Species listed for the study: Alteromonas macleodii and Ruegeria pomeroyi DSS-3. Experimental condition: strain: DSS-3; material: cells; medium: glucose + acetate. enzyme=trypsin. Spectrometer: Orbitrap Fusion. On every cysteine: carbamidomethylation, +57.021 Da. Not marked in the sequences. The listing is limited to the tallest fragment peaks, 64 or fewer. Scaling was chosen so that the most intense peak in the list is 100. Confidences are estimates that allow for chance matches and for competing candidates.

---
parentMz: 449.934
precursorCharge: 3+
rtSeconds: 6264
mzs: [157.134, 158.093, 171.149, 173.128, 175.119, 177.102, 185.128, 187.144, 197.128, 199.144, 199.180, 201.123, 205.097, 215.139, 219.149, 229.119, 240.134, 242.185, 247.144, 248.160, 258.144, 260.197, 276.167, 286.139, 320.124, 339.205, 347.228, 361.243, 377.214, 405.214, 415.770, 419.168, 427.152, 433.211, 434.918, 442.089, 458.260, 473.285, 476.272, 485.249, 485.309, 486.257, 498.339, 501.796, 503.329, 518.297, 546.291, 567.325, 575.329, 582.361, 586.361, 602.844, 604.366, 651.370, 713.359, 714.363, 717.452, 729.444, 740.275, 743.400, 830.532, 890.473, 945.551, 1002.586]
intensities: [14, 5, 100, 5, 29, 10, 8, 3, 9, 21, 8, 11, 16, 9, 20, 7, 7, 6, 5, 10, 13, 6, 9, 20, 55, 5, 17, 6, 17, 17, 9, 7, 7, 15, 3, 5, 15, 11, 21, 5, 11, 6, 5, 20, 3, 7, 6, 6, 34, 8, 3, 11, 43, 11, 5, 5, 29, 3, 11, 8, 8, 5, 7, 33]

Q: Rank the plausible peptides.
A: VVFGDLIKESLK (confidence 99%)

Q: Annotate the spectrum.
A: 171.149 a_2, 173.128 internal SL-CO, 177.102 internal FG-CO, 199.144 b_2, 201.123 internal SL, 205.097 internal FG, 219.149 internal VF-CO, 229.119 internal DL, 240.134 internal KE-H2O, 242.185 y_2-H2O, 247.144 internal VF, 258.144 internal KE, 260.197 y_2, 286.139 internal GDL, 320.124 internal FGD, 347.228 y_3, 415.770 y_7²⁺, 433.211 internal FGDL, 458.260 y_4-H2O, 473.285 y_8²⁺, 476.272 y_4, 501.796 y_9²⁺, 575.329 y_10²⁺, 586.361 y_5-H2O, 604.366 y_5, 717.452 y_6, 830.532 y_7, 945.551 y_8, 1002.586 y_9